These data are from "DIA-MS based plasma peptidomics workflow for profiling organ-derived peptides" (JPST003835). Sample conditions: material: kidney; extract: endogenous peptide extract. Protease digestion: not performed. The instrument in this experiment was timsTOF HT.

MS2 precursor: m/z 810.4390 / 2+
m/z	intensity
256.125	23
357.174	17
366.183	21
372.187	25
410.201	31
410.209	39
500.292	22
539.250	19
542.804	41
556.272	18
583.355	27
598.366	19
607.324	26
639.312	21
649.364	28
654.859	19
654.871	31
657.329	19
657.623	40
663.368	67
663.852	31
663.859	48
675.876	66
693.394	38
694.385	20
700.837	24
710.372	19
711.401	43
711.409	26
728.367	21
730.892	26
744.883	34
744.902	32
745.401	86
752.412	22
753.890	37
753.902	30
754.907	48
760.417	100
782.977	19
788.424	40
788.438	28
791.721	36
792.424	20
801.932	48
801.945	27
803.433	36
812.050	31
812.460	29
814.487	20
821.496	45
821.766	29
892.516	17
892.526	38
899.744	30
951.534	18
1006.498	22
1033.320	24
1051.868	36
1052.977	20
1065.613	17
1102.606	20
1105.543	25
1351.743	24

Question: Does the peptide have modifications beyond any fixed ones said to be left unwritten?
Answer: Modifications to report: none.

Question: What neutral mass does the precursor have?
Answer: Result 1618.863 Da; calc: (m/z − 1.00728) × 2.

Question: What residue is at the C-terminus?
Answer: Leucine or isoleucine, L/I.

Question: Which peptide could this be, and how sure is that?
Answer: TPASAQTAAKREIYL
P(correct): 99%
Lower-ranked matches: nothing close

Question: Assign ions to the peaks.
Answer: 357.174 b4, 410.201 b5-18, 539.250 b6-17, 556.272 b6, 639.312 b7-18, 654.859 b13-17^2+, 657.329 b7, 663.368 b13^2+, 675.876 y12^2+, 693.394 y5, 711.401 y13^2+, 728.367 b8, 744.902 b14^2+, 801.932 prec-17^2+, 821.496 y6, 892.526 y7

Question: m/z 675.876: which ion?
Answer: The peak at m/z 675.876 is assigned to y12^2+, which represents the last 12 residues (SAQTAAKREIYL), charge 2+.

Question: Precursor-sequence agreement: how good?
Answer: The theoretical m/z is 810.4412, which gives an error of -2.7 ppm.

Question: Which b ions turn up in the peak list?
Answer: b4, b6, b7, b8, b13 and b14.

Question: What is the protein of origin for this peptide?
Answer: Protocadherin 1 (Pcdh1, F7BJK1), residues 1063 to 1077.